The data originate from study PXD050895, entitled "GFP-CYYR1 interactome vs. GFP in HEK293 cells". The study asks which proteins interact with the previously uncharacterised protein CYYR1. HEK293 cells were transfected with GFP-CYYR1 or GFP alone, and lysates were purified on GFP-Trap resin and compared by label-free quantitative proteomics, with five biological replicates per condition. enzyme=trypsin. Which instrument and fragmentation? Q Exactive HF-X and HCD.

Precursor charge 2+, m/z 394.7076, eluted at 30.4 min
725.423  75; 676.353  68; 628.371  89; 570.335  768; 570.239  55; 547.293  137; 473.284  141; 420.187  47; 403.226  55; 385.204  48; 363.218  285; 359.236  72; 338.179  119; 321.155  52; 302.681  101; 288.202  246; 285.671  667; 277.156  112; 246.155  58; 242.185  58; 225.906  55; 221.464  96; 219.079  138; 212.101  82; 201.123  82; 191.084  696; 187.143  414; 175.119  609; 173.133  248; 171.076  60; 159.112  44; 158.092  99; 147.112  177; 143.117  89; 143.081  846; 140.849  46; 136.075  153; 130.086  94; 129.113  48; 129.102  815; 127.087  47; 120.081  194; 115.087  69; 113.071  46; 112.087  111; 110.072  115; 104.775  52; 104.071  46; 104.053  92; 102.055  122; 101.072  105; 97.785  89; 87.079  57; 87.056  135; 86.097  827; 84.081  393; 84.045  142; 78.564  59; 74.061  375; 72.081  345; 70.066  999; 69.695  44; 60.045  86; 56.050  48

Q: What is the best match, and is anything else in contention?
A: SMPNLAR
Estimated probability: 98%

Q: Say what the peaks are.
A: 60.045 [a1], 70.066 [immonium P], 86.097 [immonium L/I], 87.056 [immonium N], 104.053 [immonium M], 112.087 [immonium R-NH3], 129.113 [immonium R], 158.092 [y1-NH3], 175.119 [y1], 191.084 [a2], 212.101 [PN internal], 219.079 [b2], 246.155 [y2], 277.156 [y5-NH3^2+], 285.671 [y5^2+], 359.236 [y3], 473.284 [y4], 570.335 [y5]

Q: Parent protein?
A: SLAIN motif-containing protein 1 (SLAIN1, Q8ND83), residues 403 to 409.

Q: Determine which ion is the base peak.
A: Ion: immonium P. m/z: 70.066. Corresponds to the immonium ion of proline.

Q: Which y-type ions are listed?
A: y1, y2, y3, y4 and y5.